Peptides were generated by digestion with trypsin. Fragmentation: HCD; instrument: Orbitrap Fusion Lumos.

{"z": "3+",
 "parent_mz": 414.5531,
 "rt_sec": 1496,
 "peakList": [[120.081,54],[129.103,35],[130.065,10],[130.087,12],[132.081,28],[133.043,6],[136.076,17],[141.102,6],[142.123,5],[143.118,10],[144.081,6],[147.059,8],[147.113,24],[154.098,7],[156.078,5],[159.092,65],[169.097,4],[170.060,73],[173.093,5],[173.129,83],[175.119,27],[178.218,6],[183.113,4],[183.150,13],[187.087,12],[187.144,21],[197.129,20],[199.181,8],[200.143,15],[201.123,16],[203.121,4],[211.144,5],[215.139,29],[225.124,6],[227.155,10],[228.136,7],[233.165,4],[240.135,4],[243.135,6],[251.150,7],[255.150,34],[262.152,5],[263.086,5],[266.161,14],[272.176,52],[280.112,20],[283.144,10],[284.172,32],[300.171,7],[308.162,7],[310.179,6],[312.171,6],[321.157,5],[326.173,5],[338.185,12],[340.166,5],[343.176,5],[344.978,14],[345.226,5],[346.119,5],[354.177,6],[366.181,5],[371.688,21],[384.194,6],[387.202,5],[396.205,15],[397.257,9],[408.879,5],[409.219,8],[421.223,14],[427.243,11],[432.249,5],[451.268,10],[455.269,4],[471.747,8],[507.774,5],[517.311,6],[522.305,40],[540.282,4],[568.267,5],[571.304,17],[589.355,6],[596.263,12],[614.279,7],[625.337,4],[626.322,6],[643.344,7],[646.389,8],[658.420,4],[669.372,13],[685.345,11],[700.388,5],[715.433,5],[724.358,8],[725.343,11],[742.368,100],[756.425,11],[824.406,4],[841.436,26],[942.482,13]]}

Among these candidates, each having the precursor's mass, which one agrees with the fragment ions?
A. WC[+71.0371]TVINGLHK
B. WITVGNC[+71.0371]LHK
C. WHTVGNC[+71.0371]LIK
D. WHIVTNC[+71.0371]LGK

Candidate B.

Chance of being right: 0.90
Marked peaks: y1-H2O+ (129.103), y1-NH3+ (130.087), y1+ (147.113), immonium W (159.092), y2-H2O+ (266.161), a2+ (272.176), y2+ (284.172), b2+ (300.171), y5++ (343.176), int. GNC[+71.0371] (346.119), y6++ (371.688), y3+ (397.257), parent-NH3+++ (408.879), y7++ (421.223), y8++ (471.747), y4+ (571.304), y5+ (685.345), y6-NH3+ (725.343), y6+ (742.368), y7-NH3+ (824.406), y7+ (841.436), y8+ (942.482)